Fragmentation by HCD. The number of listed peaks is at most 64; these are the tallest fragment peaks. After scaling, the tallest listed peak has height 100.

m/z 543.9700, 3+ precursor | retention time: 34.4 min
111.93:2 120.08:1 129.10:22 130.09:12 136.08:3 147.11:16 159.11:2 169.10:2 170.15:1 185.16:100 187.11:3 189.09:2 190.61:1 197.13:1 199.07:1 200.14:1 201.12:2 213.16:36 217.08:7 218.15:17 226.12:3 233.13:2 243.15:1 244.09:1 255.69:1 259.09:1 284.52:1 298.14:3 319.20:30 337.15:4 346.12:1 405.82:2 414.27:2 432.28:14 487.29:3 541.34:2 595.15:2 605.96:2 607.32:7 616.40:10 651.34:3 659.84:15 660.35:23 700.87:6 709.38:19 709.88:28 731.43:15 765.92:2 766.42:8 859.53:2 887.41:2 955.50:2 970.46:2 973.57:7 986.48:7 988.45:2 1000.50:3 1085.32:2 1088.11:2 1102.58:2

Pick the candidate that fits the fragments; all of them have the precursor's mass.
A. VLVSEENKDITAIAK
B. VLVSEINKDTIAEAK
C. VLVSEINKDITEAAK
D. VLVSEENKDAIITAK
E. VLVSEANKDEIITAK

Option D. b and y ions matched in the spectrum: 11 for A, 6 for B, 6 for C, 13 for D and 8 for E.

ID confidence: 0.90
Ion assignments:
- a_2, 185.16
- b_2, 213.16
- y_3, 319.20
- y_13++ 13C, 709.88
- y_12++ 13C, 660.35
- y_1-H2O, 129.10
- y_13++, 709.38
- y_2, 218.15
- y_1, 147.11
- y_12++, 659.84
- y_7, 731.43
- y_4, 432.28
- y_1-NH3, 130.09
- y_6, 616.40
- y_11-H2O++, 607.32
- y_9, 973.57
- int. SE, 217.08
- y_13-NH3++, 700.87
- y_12-NH3++, 651.34
- int. VS, 187.11
- y_9++, 487.29
- y_8, 859.53
- y_4-H2O, 414.27
- int. SE-CO, 189.09
- y_14++, 765.92
- int. VS-CO, 159.11
- y_2-NH3, 201.12
- int. VS-H2O, 169.10
- int. SE-H2O, 199.07
- y_2-H2O, 200.14
- int. SEE, 346.12
- int. NK, 243.15
- int. EN, 244.09
- int. EE, 259.09